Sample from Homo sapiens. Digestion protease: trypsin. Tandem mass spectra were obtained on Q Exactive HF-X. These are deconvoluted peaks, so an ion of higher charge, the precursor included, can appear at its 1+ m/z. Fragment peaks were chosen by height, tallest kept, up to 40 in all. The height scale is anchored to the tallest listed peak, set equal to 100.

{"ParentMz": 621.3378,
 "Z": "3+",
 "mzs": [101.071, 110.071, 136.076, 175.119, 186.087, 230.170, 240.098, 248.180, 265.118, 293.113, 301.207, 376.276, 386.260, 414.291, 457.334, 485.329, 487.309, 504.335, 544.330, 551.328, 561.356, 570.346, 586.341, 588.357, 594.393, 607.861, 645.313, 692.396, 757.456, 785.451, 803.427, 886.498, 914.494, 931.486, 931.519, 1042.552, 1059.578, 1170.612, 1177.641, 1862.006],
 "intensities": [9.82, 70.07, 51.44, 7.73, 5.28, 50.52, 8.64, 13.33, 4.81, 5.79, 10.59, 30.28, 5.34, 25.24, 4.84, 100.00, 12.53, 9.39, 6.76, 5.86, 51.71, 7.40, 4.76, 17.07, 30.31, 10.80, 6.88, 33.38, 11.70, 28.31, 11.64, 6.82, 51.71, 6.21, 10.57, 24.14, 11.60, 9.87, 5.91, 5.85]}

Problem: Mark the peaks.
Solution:
| m/z | ion |
|---|---|
| 376.276 | y1+ |
| 504.335 | y2+ |
| 561.356 | y3+ |
| 692.396 | y4+ |
| 301.207 | b1+ |
| 414.291 | b2+ |
| 485.329 | b3+ |
| 785.451 | b5+ |
| 914.494 | b6+ |
| 1042.552 | b7+ |
| 1170.612 | b8+ |
| 487.309 | y2-NH3+ |
| 544.330 | y3-NH3+ |
| 803.427 | y5-NH3+ |
| 931.486 | y6-NH3+ |
| 457.334 | a3+ |
| 757.456 | a5+ |
| 886.498 | a6+ |
| 1862.006 | parent+ |
| 186.087 | int GQ |
| 265.118 | int YE-CO |
| 293.113 | int YE |
| 101.071 | Q immonium |
| 110.071 | H immonium |
| 136.076 | Y immonium |
| 230.170 | cleaved tag |

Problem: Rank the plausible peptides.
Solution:
* [TMT6plex]-AIAHYEQQMGQK[TMT6plex] - 99%

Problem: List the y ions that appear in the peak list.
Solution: y1, y2, y3 and y4.